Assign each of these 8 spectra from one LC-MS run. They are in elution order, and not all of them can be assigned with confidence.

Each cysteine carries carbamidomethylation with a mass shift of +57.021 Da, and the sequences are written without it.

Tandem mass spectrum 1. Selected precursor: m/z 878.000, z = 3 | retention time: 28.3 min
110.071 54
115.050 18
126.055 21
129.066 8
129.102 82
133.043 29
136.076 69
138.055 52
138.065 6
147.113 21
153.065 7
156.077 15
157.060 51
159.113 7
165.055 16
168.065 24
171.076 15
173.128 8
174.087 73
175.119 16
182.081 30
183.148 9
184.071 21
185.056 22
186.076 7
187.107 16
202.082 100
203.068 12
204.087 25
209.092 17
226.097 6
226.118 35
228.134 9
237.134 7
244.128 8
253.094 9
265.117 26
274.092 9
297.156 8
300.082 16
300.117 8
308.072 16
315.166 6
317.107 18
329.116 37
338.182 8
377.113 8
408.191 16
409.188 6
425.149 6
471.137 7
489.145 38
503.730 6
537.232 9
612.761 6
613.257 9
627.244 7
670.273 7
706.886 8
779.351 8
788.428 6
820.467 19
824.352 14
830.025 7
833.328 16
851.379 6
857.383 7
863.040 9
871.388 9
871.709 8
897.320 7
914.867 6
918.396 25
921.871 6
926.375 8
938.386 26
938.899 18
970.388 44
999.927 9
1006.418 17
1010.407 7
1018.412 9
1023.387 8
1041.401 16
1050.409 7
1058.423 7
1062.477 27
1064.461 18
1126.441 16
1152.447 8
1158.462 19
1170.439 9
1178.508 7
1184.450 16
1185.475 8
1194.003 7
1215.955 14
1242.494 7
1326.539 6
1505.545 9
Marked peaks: 202.082 [b2]; 174.087 [a2]; 136.076 [Imm-Y]; 110.071 [Imm-H]; 970.388 [y16++]; 489.145 [y3]; 329.116 [y2]; 182.081 [y1]; 133.043 [Imm-C(cam)]; 938.386 [y16-CH4SO++]; 265.117 [y2-CH4SO]; 185.056 [b2-NH3]; 184.071 [b2-H2O]; 317.107 [b3]; 833.328 [y7-CH4SO]; 300.082 [b3-NH3]; 1041.401 [y17-H2O++]; 1215.955 [y20++]; 1170.439 [y9]; 1505.545 [y12]; 1018.412 [y17-CH4SO++]; 377.113 [SEC internal]; 1152.447 [b20++]; 338.182 [LSH internal]; 897.320 [y7]; 1050.409 [y17++]; 471.137 [y3-H2O]; 1010.407 [y8]; 921.871 [y15++]; 425.149 [y3-CH4SO]
Peptide call: NSDSECPLSHDGYCLHDGVCM[Oxidation]Y [99%]
Matched intensity: 43%
Backbone bonds with an ion: 12 of 21
Order not shown by the fragments: N1-S2, S4-E5, L8-H10, D11-Y13, H16-V19

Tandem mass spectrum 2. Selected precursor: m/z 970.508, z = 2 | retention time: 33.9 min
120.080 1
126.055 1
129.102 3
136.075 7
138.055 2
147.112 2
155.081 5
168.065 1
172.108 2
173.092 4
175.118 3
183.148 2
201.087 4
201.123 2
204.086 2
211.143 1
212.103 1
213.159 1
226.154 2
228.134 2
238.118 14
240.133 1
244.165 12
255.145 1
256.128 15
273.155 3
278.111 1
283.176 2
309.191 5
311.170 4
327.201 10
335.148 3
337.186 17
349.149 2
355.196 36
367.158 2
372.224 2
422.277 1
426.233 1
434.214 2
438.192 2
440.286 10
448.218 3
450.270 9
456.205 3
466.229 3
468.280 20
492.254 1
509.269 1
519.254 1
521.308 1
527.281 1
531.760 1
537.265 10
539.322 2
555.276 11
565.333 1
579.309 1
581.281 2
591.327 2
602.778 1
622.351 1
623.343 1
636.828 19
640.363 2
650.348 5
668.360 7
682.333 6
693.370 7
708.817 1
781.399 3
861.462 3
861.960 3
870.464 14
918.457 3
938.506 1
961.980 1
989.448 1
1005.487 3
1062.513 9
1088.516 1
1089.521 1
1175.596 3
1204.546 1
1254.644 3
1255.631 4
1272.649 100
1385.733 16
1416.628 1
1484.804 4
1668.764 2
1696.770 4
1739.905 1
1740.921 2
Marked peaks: 1272.649 [y11]; 355.196 [PGTV internal]; 468.280 [PGTVI internal]; 636.828 [y11++]; 1385.733 [y12]; 256.128 [PGT internal]; 238.118 [PGT-H2O internal]; 870.464 [y16++]; 555.276 [b6]; 537.265 [b6-H2O]; 1062.513 [y9]; 693.370 [y12++]; 668.360 [b7]; 682.333 [y5]; 155.081 [PG internal]; 650.348 [b7-H2O]; 1484.804 [y13]; 173.092 [a2]; 201.087 [b2]; 1255.631 [y11-NH3]; 1175.596 [y10]; 1005.487 [y8]; 781.399 [y6]; 918.457 [y7]; 175.118 [y1]; 861.960 [y16-H2O++ 13C]; 335.148 [y2]; 456.205 [b5]; 1254.644 [y11-H2O]; 861.462 [y16-H2O++]; 581.281 [y4]; 640.363 [a7]; 201.123 [TV internal]; 434.214 [y3]; 591.327 [PLGSHV internal]; 183.148 [IP-CO internal]; 527.281 [a6]; 211.143 [IP internal]; 492.254 [PLGSH internal]; 120.080 [Imm-F]; 531.760 [y9++]; 565.333 [PGTVIP internal]; 213.159 [VI internal]
Peptide call: AEPGTVIPLGSHVTFVCR [99%]
Matched intensity: 71%
Backbone bonds with an ion: 14 of 17
Order not shown by the fragments: A1-E2, P3-T5

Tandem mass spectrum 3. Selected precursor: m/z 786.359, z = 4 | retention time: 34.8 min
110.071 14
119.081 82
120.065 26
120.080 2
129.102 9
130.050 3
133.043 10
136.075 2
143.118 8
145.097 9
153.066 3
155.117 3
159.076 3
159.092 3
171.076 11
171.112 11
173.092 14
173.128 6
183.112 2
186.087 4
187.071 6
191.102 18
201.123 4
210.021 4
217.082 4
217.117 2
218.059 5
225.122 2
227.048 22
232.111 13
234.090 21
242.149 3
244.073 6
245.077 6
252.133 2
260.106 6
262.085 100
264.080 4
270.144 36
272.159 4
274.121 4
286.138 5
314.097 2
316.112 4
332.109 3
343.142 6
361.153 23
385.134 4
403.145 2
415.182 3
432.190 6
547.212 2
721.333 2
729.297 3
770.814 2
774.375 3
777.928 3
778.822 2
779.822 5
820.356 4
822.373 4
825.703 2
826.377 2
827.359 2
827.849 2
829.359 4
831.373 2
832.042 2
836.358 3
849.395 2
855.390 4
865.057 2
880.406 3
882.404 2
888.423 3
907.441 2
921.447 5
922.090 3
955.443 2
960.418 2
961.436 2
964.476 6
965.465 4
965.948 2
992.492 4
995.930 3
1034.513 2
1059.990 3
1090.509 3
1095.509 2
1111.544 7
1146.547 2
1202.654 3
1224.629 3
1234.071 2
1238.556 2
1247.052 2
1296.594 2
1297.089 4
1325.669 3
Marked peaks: 262.085 [b2]; 120.065 [y1]; 361.153 [b3]; 234.090 [a2]; 191.102 [y2]; 173.092 [y2-H2O]; 110.071 [Imm-H]; 133.043 [Imm-C(cam)]; 1111.544 [y10]; 432.190 [b4]; 964.476 [y9]; 343.142 [b3-H2O]; 244.073 [b2-H2O]; 286.138 [VAD internal]; 1297.089 [b23++ 13C]; 316.112 [ADE internal]; 272.159 [y3-H2O]; 1325.669 [y12]; 1224.629 [y11]; 1090.509 [y19++]; 332.109 [DES internal]; 415.182 [VADE internal]; 547.212 [b5]; 1296.594 [b23++]; 403.145 [ADES internal]; 120.080 [Imm-F]; 1146.547 [y20-NH3++]; 1234.071 [y22++]; 907.441 [y8]; 314.097 [DES-H2O internal]
Peptide call: TCVADESAENCDKSLHTLFGDKLCTVAT [99%]
Matched intensity: 44%
Backbone bonds with an ion: 14 of 27
Order not shown by the fragments: T1-C2, S7-E9, N10-H16, D21-L23, C24-V26

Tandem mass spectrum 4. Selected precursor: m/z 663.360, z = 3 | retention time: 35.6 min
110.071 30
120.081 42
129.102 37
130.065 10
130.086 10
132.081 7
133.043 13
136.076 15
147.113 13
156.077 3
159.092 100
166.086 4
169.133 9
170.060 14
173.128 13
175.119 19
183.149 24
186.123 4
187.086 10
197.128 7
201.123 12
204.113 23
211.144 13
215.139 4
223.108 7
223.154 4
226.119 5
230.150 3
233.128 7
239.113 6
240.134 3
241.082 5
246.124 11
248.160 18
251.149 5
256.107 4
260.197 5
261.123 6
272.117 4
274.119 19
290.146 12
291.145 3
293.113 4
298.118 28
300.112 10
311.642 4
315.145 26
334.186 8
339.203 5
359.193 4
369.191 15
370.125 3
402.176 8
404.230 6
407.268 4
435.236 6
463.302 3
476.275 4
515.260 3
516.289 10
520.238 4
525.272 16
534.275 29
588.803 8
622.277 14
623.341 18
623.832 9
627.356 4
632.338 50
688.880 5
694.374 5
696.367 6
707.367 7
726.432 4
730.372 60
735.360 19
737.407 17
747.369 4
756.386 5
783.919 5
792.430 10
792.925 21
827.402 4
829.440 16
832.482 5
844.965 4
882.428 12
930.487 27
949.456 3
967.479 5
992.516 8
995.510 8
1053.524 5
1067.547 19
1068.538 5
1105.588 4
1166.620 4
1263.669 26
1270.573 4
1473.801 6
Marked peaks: 159.092 [Imm-W]; 730.372 [y6]; 632.338 [y11++]; 110.071 [Imm-H]; 534.275 [y9++]; 930.487 [y8]; 1263.669 [y11]; 315.145 [WQ internal]; 183.149 [PI-CO internal]; 792.925 [y14-NH3++]; 274.119 [SW internal]; 175.119 [y1]; 1067.547 [y9]; 737.407 [y13++]; 525.272 [y9-H2O++]; 829.440 [y7]; 369.191 [b3-H2O]; 211.144 [PI internal]; 173.128 [a2]; 290.146 [y2]; 201.123 [b2]; 246.124 [SW-CO internal]; 792.430 [y14-H2O++]; 169.133 [PV-CO internal]; 334.186 [PVH internal]; 402.176 [SWQ internal]; 197.128 [PV internal]; 435.236 [PVHT internal]; 1473.801 [y13]; 239.113 [HT internal]; 226.119 [QP internal]; 339.203 [QPI internal]; 688.880 [y12++]; 256.107 [SW-H2O internal]; 1166.620 [y10]; 520.238 [y4]; 215.139 [IT internal]; 407.268 [PIPV internal]; 515.260 [b4]
Peptide call: ISWQPIPVHTVPITEDR [99%]
Matched intensity: 56%
Backbone bonds with an ion: 12 of 16
Order not shown by the fragments: I1-S2, W3-Q4, P12-I13, T14-E15

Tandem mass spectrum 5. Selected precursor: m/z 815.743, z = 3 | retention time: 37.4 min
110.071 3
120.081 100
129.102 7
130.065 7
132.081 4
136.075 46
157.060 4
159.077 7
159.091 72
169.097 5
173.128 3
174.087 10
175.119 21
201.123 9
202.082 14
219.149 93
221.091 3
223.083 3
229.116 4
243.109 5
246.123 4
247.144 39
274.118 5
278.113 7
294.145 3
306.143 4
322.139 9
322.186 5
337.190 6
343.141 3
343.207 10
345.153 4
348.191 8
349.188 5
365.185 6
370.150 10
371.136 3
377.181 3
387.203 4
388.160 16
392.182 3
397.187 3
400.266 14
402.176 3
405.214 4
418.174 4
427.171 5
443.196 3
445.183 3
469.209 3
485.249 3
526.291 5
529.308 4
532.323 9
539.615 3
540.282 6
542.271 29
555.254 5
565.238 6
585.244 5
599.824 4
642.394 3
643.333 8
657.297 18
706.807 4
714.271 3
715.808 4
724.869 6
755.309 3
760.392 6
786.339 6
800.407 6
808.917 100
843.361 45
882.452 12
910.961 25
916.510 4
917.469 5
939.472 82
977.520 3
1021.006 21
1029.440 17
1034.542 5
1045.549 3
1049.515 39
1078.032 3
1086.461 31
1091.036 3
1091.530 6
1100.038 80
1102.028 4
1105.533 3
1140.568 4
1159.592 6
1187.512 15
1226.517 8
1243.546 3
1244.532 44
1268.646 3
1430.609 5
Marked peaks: 808.917 [y16++]; 120.081 [Imm-F]; 219.149 [a2]; 939.472 [y19++]; 1100.038 [y22++]; 136.075 [Imm-Y]; 1049.515 [y21++]; 247.144 [b2]; 910.961 [y18++]; 175.119 [y1]; 1021.006 [y20++]; 882.452 [y17++]; 343.207 [y3]; 201.123 [VT internal]; 322.139 [TGY internal]; 348.191 [b3]; 278.113 [GYG internal]; 159.077 [TG internal]; 724.869 [y14++]; 800.407 [y16-NH3++]; 760.392 [y15++]; 1091.530 [b22-H2O++]; 526.291 [y11++]; 169.097 [PA internal]; 243.109 [GAN internal]; 1034.542 [y11-NH3]; 1140.568 [y23-H2O++]; 405.214 [b4]; 387.203 [b4-H2O]; 599.824 [y12++]; 221.091 [GY internal]; 1091.036 [y22-H2O++]; 469.209 [AYSF internal]; 1268.646 [y13-NH3]; 977.520 [y10-NH3]; 173.128 [VT-CO internal]
Peptide call: FVTGYGGFPAYSFGPGANVGRPAR [99%]
Matched intensity: 58%
Backbone bonds with an ion: 13 of 23
Order not shown by the fragments: F1-V2, Y11-S12, G14-R21, P22-A23

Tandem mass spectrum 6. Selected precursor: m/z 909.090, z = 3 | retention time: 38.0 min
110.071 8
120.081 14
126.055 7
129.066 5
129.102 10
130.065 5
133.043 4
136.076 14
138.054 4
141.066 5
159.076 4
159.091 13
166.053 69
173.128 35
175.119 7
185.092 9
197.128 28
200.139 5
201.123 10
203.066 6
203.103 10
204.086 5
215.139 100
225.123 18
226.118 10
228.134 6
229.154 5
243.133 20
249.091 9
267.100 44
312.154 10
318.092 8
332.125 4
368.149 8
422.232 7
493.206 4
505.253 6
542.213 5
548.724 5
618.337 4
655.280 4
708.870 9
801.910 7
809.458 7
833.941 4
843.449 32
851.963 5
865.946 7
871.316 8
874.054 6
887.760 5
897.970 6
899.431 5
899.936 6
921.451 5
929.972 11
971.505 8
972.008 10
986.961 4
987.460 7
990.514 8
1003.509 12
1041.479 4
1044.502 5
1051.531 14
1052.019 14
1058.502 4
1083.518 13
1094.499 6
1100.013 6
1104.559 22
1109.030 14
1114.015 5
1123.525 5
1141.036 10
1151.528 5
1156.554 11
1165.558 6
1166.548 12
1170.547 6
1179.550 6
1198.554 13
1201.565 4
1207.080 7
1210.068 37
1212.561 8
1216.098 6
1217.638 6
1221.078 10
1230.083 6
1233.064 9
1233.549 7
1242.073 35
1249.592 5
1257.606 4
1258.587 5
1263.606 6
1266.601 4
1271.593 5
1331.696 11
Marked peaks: 215.139 [a2]; 166.053 [y1]; 267.100 [y2]; 1210.068 [y20-CH4SO++]; 173.128 [LS-CO internal]; 1242.073 [y20++]; 1104.559 [y9]; 243.133 [b2]; 225.123 [b2-H2O]; 1109.030 [y18-CH4SO++]; 120.081 [Imm-F]; 159.091 [Imm-W]; 1198.554 [y19++]; 1083.518 [y17++]; 1003.509 [y16++]; 1166.548 [y19-CH4SO++]; 929.972 [y15++]; 972.008 [y16-CH4SO++ 13C]; 201.123 [LS internal]; 1141.036 [y18++]; 203.103 [y2-CH4SO]; 312.154 [b3-H2O]; 1221.078 [b20-H2O++]; 185.092 [PS internal]; 249.091 [y2-H2O]; 1233.064 [y20-H2O++]; 708.870 [y12++]; 318.092 [SDD internal]; 368.149 [y3]; 971.505 [y16-CH4SO++]; 1233.549 [y20-NH3++]; 801.910 [y13++]; 865.946 [y14++]; 203.066 [SD internal]; 1179.550 [b19++]; 1230.083 [b20++]; 1170.547 [b19-H2O++]; 897.970 [y15-CH4SO++]; 1114.015 [b18-H2O++]; 1271.593 [b21-H2O++]; 542.213 [b5-H2O]; 921.451 [y15-NH3++]; 887.760 [parent-CH4SO+++]; 833.941 [y14-CH4SO++]; 133.043 [Imm-C(cam)]
Peptide call: ELSDDCFQQWGVRPRPSWITTM[Oxidation] [99%]
Matched intensity: 63%
Backbone bonds with an ion: 13 of 21
Order not shown by the fragments: E1-L2, G11-R13, P14-I19

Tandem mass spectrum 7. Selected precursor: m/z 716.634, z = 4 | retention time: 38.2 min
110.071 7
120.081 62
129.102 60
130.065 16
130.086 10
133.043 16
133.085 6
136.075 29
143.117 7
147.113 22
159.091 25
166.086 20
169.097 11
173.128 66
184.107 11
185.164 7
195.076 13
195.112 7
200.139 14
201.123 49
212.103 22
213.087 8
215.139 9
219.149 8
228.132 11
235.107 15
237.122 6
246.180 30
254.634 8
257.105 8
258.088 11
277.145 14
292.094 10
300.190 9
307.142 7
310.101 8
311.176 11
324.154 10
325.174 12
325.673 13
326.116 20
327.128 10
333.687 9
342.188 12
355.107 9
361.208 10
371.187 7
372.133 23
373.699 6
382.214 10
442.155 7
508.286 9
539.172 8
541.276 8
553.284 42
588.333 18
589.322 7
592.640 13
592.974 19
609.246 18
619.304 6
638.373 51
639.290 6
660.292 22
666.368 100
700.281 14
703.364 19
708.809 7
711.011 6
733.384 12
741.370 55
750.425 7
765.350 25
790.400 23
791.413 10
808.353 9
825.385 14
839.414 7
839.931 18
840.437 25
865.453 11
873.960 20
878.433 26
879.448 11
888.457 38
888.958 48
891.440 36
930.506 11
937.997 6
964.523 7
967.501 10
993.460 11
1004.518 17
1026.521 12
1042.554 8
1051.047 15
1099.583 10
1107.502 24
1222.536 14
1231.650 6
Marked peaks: 666.368 [b6]; 129.102 [y1-H2O]; 638.373 [a6]; 553.284 [b5]; 891.440 [y8]; 246.180 [y2]; 790.400 [y7]; 147.113 [y1]; 873.960 [b16++]; 703.364 [y6]; 588.333 [y5]; 1004.518 [y9]; 1051.047 [y19++]; 277.145 [b5++]; 325.174 [b6-NH3++]; 733.384 [y20+++]; 342.188 [b3]; 865.453 [b16-NH3++]; 930.506 [b17++]; 1099.583 [y20++]; 130.086 [y1-NH3]; 361.208 [y3]; 324.154 [PPE internal]; 382.214 [b7++]; 333.687 [b6++]; 1042.554 [y19-NH3++]; 1231.650 [y11]; 373.699 [b7-NH3++]; 937.997 [y17++]
Peptide call: ARNPNLPPETVDSLKNILTSN[Deamidated]NIDVK [75%] or ARNPNLPPETVDSLKNILTSNN[Deamidated]IDVK [25%]

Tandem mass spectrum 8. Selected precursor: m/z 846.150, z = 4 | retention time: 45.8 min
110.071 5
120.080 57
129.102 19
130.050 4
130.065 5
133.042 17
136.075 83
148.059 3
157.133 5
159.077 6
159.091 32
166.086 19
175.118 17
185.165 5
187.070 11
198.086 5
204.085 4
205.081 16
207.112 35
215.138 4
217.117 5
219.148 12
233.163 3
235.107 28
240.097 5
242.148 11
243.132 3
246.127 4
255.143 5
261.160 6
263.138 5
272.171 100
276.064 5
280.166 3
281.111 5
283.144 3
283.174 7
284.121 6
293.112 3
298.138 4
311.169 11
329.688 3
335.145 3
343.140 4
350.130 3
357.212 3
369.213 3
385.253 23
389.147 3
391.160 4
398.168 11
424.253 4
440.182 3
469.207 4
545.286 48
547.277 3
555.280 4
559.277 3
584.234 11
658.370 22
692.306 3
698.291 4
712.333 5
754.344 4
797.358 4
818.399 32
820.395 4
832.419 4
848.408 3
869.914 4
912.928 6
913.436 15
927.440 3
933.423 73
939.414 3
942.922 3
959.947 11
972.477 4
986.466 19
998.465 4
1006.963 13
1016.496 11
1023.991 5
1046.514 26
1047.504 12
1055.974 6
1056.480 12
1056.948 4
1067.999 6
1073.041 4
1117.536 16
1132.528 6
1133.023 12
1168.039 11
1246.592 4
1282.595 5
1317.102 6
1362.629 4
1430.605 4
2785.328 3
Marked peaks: 272.171 [y2]; 136.075 [Imm-Y]; 933.423 [y7]; 120.080 [Imm-F]; 545.286 [y4]; 207.112 [a2]; 818.399 [y6]; 235.107 [b2]; 1046.514 [y8]; 385.253 [y3]; 658.370 [y5]; 986.466 [b17++]; 175.118 [y1]; 133.042 [Imm-C(cam)]; 1117.536 [y9]; 913.436 [b16++ 13C]; 1133.023 [b19++ 13C]; 187.070 [AD internal]; 584.234 [b5]; 1168.039 [b20++]; 242.148 [QL internal]; 398.168 [b3]; 1067.999 [b18++]; 912.928 [b16++]; 159.077 [AD-CO internal]; 1132.528 [b19++]; 255.143 [y2-NH3]; 276.064 [DC internal]; 712.333 [b6]; 1246.592 [y10]; 469.207 [b4]; 293.112 [YE internal]; 559.277 [y9++]; 389.147 [LDC internal]; 440.182 [EFY internal]; 848.408 [b15++]; 329.688 [y5++]
Peptide call: SFYADKPETTKEQLGEFYEALDCLCIPR with an M+1 precursor [90%]
Matched intensity: 66%
Backbone bonds with an ion: 18 of 27
Order not shown by the fragments: S1-F2, P7-G15

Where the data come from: Origin (species): Homo sapiens. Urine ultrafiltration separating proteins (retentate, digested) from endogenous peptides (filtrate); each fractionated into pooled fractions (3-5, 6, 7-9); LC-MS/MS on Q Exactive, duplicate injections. The sample: material: urine; clinical group: healthy; extract: protein fraction (ultrafiltration retentate, digested); fraction: fraction 6; method: LC-MS/MS, Q Exactive. Fragment ions were generated by HCD.